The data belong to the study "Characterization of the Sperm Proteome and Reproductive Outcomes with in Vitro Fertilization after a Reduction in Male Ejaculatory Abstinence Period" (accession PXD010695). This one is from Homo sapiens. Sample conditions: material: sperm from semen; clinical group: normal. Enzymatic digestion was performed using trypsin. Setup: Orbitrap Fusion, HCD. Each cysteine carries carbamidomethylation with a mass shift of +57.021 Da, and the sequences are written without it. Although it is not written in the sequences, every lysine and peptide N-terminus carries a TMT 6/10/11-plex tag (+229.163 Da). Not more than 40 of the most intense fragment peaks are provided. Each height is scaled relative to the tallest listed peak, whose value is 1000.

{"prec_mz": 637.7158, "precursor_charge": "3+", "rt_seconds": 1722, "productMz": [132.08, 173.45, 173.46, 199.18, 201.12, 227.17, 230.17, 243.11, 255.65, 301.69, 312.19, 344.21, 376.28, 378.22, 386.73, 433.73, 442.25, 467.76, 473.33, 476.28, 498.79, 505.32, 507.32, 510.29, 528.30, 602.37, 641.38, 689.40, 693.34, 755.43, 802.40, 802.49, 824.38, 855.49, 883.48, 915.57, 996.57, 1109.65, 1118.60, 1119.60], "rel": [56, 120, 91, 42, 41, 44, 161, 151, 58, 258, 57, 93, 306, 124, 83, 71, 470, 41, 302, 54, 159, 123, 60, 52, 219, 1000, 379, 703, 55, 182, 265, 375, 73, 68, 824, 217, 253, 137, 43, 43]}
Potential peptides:
* NPSINQILLSPEK, 0.99
Modifications: only the fixed ones; Elemental formula: C80[13C]8H149N19[15N]2O25; Bond coverage: 11 of 12; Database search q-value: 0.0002; From protein: Proteasome activator complex subunit 4 (PSME4, Q14997); Organism: Homo sapiens; Neutral mass: 1910.126 Da
Ions assigned: 199.18 (int. IL-28); 201.12 (int. SI); 227.17 (int. IL); 230.17 (whole tag); 243.11 (int. NQ); 301.69 (y3^2); 344.21 (b1); 376.28 (y1); 505.32 (y2); 510.29 (b3-18); 528.30 (b3); 602.37 (y3); 641.38 (b4); 689.40 (y4); 755.43 (b5); 802.49 (y5); 855.49 (a6); 883.48 (b6); 915.57 (y6); 996.57 (b7); 1109.65 (b8)